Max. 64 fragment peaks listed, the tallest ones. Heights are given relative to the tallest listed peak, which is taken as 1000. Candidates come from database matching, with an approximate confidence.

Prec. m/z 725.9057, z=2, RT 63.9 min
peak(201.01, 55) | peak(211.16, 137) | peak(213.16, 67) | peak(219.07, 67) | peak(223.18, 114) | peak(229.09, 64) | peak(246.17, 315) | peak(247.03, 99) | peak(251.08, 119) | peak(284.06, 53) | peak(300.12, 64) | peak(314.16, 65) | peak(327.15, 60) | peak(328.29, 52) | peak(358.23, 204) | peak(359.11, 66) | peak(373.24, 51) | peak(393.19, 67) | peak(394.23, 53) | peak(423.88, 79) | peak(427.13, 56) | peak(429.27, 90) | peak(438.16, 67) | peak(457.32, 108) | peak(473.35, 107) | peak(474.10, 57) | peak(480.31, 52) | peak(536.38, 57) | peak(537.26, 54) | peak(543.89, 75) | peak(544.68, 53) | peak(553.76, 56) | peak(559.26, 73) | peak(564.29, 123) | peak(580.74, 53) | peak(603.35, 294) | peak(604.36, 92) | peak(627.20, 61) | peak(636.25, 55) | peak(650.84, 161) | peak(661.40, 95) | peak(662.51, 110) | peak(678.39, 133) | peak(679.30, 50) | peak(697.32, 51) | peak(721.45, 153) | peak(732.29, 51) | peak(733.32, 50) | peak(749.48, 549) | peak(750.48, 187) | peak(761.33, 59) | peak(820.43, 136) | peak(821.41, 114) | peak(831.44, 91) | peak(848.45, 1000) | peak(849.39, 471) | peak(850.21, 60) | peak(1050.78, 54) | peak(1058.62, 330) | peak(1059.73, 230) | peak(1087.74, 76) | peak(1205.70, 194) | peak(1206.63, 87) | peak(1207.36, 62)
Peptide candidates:
- VVIDHNAVPIFVQ, 99%
Elemental formula: C68H107N17O18; Calculated monoisotopic mass: 1449.7980 Da; Error: -0.8 ppm; Matched intensity: 60%; Bonds covered: 8 of 12; Precursor neutral mass: 1449.797 Da; Termini: one end was not made by the enzyme; Stretches of unproven order: V1-D4, V12-Q13
Peak labels:
peak(201.01, 55) n/a | peak(211.16, 137) n/a | peak(213.16, 67) n/a | peak(219.07, 67) n/a | peak(223.18, 114) n/a | peak(229.09, 64) y2-NH3 | peak(246.17, 315) y2 | peak(247.03, 99) n/a | peak(251.08, 119) n/a | peak(284.06, 53) n/a | peak(300.12, 64) n/a | peak(314.16, 65) n/a | peak(327.15, 60) n/a | peak(328.29, 52) n/a | peak(358.23, 204) n/a | peak(359.11, 66) n/a | peak(373.24, 51) n/a | peak(393.19, 67) y3 | peak(394.23, 53) n/a | peak(423.88, 79) n/a | peak(427.13, 56) b4 | peak(429.27, 90) n/a | peak(438.16, 67) n/a | peak(457.32, 108) n/a | peak(473.35, 107) b9++ | peak(474.10, 57) n/a | peak(480.31, 52) n/a | peak(536.38, 57) a5 | peak(537.26, 54) n/a | peak(543.89, 75) n/a | peak(544.68, 53) n/a | peak(553.76, 56) n/a | peak(559.26, 73) n/a | peak(564.29, 123) b5 | peak(580.74, 53) n/a | peak(603.35, 294) y5 | peak(604.36, 92) y5 iso1 | peak(627.20, 61) n/a | peak(636.25, 55) n/a | peak(650.84, 161) n/a | peak(661.40, 95) b6-NH3 | peak(662.51, 110) n/a | peak(678.39, 133) b6 | peak(679.30, 50) b6 iso1 | peak(697.32, 51) n/a | peak(721.45, 153) a7 | peak(732.29, 51) b7-NH3 | peak(733.32, 50) n/a | peak(749.48, 549) b7 | peak(750.48, 187) b7 iso1 | peak(761.33, 59) n/a | peak(820.43, 136) n/a | peak(821.41, 114) n/a | peak(831.44, 91) b8-NH3 | peak(848.45, 1000) b8 | peak(849.39, 471) b8 iso1 | peak(850.21, 60) n/a | peak(1050.78, 54) n/a | peak(1058.62, 330) b10 | peak(1059.73, 230) b10 iso1 | peak(1087.74, 76) n/a | peak(1205.70, 194) b11 | peak(1206.63, 87) b11 iso1 | peak(1207.36, 62) n/a

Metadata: The material is from Arabidopsis thaliana. The sample: genotype: DCS6 overexpression (YFP tag); treatment: immunoprecipitation bait DCS6 (YFP tag). Proteins were subjected to digestion with trypsin. Instrument and fragmentation method: Orbitrap Fusion, HCD. Fragments were measured at unit resolution, so match them within 0.5 m/z.